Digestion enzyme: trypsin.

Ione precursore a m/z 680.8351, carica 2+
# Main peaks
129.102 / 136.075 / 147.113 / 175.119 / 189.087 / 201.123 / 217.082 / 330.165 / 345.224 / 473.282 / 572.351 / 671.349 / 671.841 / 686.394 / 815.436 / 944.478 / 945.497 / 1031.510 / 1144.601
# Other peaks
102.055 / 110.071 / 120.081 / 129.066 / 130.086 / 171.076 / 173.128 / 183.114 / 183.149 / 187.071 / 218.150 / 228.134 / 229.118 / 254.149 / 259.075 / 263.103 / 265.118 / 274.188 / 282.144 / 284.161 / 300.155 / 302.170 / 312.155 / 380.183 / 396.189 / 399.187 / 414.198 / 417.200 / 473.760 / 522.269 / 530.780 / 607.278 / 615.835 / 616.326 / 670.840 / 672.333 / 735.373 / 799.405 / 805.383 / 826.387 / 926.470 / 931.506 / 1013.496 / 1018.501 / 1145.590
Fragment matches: 175.119 y1 +R, 274.188 y2 +V, 345.224 y3 +A, 473.282 y4 +Q, 572.351 y5 +V, 686.394 y6 +N, 815.436 y7 +E, 944.478 y8 +E, 1031.510 y9 +S, 1144.601 y10 +L, 217.082 b2 +TD, 330.165 b3 +L, 417.200 b4 +S, 926.470 y8-18, 1013.496 y9-18, 312.155 b3-18, 399.187 b4-18, 189.087 a2, 302.170 a3, 173.128 int(LS-28), 183.114 int(LS-18), 201.123 int(LS), 228.134 int(VQ), 229.118 int(DL), 102.055 Imm-E
Peptide candidates:
* TDLSEENVQAVR, 90%
Modifications: none
Precursor error: -5.4 ppm
Intensity explained: 57%
Neutral mass: 1359.656 Da